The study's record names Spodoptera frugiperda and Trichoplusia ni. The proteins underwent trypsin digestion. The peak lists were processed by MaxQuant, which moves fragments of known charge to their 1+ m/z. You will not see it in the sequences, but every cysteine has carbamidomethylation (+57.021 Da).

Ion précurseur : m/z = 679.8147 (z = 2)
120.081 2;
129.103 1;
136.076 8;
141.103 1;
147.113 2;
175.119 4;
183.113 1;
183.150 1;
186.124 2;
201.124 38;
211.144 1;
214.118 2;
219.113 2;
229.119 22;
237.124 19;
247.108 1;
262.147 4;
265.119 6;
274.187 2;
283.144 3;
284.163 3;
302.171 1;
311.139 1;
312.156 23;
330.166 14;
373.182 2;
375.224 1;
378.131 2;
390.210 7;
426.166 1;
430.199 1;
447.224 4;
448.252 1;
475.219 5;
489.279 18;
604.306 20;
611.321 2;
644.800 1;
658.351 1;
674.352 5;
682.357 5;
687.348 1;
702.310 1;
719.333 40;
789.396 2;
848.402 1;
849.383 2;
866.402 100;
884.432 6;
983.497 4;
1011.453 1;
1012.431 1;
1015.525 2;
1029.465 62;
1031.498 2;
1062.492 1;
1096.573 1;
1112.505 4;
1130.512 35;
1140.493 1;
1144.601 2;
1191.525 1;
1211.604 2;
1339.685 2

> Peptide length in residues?
A total of 11 residues.

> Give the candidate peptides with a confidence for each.
DLTYFDDVQSR, 99%

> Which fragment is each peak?
120.081 immonium F | 136.076 immonium Y | 175.119 y1 | 201.124 a2 | 229.119 b2 | 237.124 internal-TY-28 | 247.108 internal-TY-18 | 265.119 internal-TY | 283.144 internal-YF-28 | 302.171 a3 | 311.139 internal-YF | 312.156 b3-18 | 330.166 b3 | 373.182 y3-17 | 378.131 internal-FDD | 390.210 y3 | 426.166 internal-YFD | 475.219 b4-18 | 489.279 y4 | 604.306 y5 | 702.310 y6-17 | 719.333 y6 | 849.383 y7-17 | 866.402 y7 | 1011.453 y8-18 | 1012.431 y8-17 | 1029.465 y8 | 1112.505 y9-18 | 1130.512 y9